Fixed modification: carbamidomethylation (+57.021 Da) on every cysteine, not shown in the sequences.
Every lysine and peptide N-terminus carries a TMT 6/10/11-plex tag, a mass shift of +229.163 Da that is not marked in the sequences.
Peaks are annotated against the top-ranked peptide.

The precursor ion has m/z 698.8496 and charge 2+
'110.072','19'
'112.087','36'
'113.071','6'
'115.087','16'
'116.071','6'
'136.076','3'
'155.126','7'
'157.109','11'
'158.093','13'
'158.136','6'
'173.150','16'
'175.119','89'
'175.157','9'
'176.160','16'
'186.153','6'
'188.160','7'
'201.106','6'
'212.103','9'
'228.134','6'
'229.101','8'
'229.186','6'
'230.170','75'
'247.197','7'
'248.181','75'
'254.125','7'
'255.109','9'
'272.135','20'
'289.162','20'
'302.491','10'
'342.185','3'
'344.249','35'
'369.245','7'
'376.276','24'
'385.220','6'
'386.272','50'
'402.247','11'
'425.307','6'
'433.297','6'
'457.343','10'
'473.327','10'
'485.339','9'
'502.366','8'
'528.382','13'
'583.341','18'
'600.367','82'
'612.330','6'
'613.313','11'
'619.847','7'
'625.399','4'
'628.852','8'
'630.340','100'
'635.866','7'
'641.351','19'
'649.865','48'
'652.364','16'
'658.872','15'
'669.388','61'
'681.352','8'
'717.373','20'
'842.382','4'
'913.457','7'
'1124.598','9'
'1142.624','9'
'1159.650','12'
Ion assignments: y1+ 175.119, y2+ 289.162, y3+ 402.247, y5+ 630.340, b1+ 386.272, b2+ 485.339, b3+ 600.367, y1-H2O+ 157.109, y1-NH3+ 158.093, y2-NH3+ 272.135, y3-NH3+ 385.220, y5-NH3+ 613.313, y8-H3PO4+ 913.457, b3-NH3+ 583.341, b4-H3PO4+ 669.388, a2+ 457.343, precursor-H3PO4++ 649.865, internal PM-CO 201.106, internal LN 228.134, internal PM 229.101, internal PML 342.185, Imm-R-NH3 112.087, cleaved tag 230.170
Leading candidate: RVDS(ph)PMLNR (almost certain)
Modified residues: phosphorylation on S4
Chemical formula: C52[13C]4H99N17[15N]O19PS
Mass error: -3.6 ppm
Neutral mass: 1395.685 Da
Order taken from the database: P5-M6

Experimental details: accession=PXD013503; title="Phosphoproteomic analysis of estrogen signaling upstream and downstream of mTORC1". The sample originates from Homo sapiens. The sample: strain: MCF-7; material: cells; mixed conditions: estrogen; estrogen plus rapamycin. The instrument was Q Exactive.